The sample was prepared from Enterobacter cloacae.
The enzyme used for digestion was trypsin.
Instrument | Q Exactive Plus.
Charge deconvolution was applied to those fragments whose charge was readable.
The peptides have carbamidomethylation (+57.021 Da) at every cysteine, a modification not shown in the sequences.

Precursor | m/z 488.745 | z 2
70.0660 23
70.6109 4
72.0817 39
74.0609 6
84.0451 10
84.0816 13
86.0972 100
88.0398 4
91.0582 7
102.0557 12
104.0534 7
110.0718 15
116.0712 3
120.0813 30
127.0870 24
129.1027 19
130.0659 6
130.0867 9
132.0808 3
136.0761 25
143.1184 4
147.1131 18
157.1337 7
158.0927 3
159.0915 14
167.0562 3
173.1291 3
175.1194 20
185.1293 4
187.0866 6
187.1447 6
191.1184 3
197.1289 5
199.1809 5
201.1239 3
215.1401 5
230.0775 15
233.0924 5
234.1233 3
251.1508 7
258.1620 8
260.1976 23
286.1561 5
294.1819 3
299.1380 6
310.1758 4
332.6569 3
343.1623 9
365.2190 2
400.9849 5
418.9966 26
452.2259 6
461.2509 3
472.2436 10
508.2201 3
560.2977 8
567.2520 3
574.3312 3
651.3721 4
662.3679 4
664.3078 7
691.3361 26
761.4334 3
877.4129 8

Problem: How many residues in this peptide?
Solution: The peptide is 7 residues long.

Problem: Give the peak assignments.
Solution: 175.1194 [y1] | 560.2977 [y4] | 691.3361 [y5] | 877.4129 [y6] | 286.1561 [b2] | 158.0927 [y1-NH3] | 258.1620 [a2] | 72.0817 [immonium V] | 84.0451 [immonium Q-NH3] | 104.0534 [immonium M] | 159.0915 [immonium W]

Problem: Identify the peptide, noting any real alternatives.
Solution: VWMQWAR
Probability correct: 95%
Competing matches: none